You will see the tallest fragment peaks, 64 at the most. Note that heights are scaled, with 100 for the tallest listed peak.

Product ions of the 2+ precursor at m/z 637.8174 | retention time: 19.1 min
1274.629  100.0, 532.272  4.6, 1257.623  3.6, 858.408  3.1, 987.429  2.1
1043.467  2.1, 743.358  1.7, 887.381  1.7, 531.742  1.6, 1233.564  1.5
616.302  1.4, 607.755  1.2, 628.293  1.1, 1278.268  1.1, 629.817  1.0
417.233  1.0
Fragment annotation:
ion	m/z
y4	532.272
b6	743.358
b7	858.408
b8	987.429
y7-NH3	887.381
y8-NH3	1043.467
precursor	1274.629
First choice: TLREQDDELR, 90%
Molecular formula: C51H87N17O21
Explained intensity: 89%
Cleavages seen: 3 of 9
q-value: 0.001
Source protein: Plakophilin-3 (PKP3, Q9Y446)
Location: 411-420

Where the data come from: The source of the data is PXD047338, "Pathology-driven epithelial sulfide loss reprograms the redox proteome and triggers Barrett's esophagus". The sample analysed here came from Homo sapiens. Conditions of this sample: material: esophageal biopsy. Digest: trypsin. Recorded on timsTOF Pro 2.